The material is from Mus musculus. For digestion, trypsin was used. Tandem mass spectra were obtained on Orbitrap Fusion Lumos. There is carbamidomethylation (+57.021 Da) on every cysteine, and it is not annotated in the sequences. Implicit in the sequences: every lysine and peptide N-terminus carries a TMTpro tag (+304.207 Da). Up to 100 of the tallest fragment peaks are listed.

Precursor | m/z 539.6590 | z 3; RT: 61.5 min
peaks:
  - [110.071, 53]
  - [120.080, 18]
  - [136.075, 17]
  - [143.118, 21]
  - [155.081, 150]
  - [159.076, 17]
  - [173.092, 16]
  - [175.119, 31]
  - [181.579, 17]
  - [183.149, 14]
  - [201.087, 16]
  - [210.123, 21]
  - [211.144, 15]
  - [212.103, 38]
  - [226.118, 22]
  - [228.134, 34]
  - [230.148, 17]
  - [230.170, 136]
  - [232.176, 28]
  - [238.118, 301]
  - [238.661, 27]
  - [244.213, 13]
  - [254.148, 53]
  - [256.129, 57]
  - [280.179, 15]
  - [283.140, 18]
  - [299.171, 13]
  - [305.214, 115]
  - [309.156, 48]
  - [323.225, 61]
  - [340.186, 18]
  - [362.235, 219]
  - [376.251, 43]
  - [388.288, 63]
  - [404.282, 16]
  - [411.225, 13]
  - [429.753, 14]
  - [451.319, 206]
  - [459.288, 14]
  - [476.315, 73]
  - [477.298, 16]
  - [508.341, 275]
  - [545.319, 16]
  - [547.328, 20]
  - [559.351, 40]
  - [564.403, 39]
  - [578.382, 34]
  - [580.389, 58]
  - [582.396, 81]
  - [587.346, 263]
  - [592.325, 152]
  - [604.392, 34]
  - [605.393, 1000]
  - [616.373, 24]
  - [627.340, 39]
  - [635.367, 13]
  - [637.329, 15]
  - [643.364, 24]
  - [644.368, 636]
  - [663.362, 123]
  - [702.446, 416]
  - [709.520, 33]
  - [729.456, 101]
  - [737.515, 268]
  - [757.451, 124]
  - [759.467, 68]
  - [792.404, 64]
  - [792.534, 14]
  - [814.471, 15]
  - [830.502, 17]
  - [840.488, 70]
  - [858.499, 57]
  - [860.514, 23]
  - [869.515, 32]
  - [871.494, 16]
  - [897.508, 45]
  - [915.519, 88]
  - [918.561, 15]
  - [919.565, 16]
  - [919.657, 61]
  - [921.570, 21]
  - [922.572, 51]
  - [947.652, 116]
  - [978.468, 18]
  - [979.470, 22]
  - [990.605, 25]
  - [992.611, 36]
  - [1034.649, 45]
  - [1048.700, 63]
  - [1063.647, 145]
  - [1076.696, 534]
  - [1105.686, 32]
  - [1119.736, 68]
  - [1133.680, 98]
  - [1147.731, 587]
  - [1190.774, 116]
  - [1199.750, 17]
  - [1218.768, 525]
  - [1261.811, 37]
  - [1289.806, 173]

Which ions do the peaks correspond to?
451.319 y1; 508.341 y2; 605.393 y3; 702.446 y4; 759.467 y5; 860.514 y6; 362.235 b1; 459.288 b2; 587.346 b3; 644.368 b4; 757.451 b5; 858.499 b6; 915.519 b7; 627.340 b4-NH3; 840.488 b6-H2O; 897.508 b7-H2O; 559.351 a3; 616.373 a4; 729.456 a5; 830.502 a6; 238.118 TGP-H2O internal; 256.129 TGP internal; 283.140 PQG internal; 299.171 QGL internal; 309.156 GPPG internal; 305.214 tag ion

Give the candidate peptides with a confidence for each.
GPQGLTGPPGK [very strong]

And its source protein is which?
Collagen alpha-2(XI) chain (Col11a2, Q64739), residues 523 to 533.